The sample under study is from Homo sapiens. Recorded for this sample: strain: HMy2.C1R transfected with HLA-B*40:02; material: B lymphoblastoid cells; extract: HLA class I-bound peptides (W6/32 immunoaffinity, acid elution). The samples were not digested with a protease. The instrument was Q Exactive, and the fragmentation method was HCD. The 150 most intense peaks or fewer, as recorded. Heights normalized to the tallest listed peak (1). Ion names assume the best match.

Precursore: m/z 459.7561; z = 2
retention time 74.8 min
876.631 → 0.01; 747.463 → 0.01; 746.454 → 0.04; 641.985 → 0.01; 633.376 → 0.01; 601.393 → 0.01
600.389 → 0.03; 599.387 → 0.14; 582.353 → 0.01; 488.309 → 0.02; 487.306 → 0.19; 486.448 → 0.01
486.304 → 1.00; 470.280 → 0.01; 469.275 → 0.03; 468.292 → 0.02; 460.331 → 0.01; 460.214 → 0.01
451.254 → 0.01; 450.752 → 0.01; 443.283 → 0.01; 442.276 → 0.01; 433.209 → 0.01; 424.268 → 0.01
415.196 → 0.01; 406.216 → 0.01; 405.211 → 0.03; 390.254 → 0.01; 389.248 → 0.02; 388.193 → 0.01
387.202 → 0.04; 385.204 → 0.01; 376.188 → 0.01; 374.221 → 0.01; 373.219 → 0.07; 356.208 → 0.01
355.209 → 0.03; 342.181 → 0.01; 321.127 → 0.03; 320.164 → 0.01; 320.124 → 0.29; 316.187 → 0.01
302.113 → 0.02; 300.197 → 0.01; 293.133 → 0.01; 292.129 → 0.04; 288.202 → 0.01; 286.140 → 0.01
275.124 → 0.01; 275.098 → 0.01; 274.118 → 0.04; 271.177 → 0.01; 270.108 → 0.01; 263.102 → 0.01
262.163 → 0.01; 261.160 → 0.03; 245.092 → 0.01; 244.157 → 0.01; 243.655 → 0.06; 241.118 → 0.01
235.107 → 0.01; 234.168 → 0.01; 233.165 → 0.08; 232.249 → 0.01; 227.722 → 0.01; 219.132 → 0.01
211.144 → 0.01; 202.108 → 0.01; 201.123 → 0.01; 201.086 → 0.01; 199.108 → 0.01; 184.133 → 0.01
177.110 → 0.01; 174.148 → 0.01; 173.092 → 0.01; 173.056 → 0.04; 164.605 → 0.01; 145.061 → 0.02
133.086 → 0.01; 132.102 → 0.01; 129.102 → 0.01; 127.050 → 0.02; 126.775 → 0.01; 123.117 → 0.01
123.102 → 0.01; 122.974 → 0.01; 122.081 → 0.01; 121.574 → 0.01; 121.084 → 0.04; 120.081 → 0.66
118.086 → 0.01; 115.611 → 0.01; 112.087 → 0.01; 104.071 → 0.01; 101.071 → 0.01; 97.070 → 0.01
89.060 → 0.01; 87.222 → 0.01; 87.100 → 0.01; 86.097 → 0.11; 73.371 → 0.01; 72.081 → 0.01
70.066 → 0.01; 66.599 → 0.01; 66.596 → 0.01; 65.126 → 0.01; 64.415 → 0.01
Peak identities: 70.07 -> imm P, 86.10 -> imm L/I, 87.10 -> imm L/I isotope, 112.09 -> imm R-NH3, 120.08 -> imm F, 121.08 -> imm F isotope, 132.10 -> y1, 145.06 -> a2, 173.06 -> b2, 199.11 -> PT internal, 211.14 -> LP internal, 233.17 -> FL-CO internal, 234.17 -> FL-CO internal isotope, 235.11 -> DF-CO internal, 243.66 -> y4^2+, 244.16 -> y4^2+ isotope, 261.16 -> FL internal, 262.16 -> FL internal isotope, 263.10 -> DF internal, 271.18 -> y2-NH3, 288.20 -> y2, 292.13 -> a3, 293.13 -> a3 isotope, 300.20 -> y5^2+, 302.11 -> b3-H2O, 320.12 -> b3, 321.13 -> b3 isotope, 355.21 -> PTR internal, 376.19 -> DFL internal, 385.20 -> b7-H2O^2+, 389.25 -> y3, 390.25 -> y3 isotope, 405.21 -> a4, 406.22 -> a4 isotope, 415.20 -> b4-H2O, 433.21 -> b4, 450.75 -> precursor-H2O^2+, 451.25 -> precursor-H2O^2+ isotope, 468.29 -> y4-H2O, 469.28 -> y4-NH3, 470.28 -> y4-NH3 isotope, 486.30 -> y4, 487.31 -> y4 isotope, 488.31 -> y4 2nd isotope, 599.39 -> y5, 600.39 -> y5 isotope, 601.39 -> y5 2nd isotope, 746.45 -> y6, 747.46 -> y6 isotope
Interpretation: GDFLPTRL
Match confidence: 99%
Mods: none | Formula: C42H67N11O12 | Calculated monoisotopic mass: 917.4971 Da | Precursor mass error: +0.6 ppm | Matched intensity: 89% | Bonds covered: 6 of 7 | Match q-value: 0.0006 | Neutral mass: 917.498 Da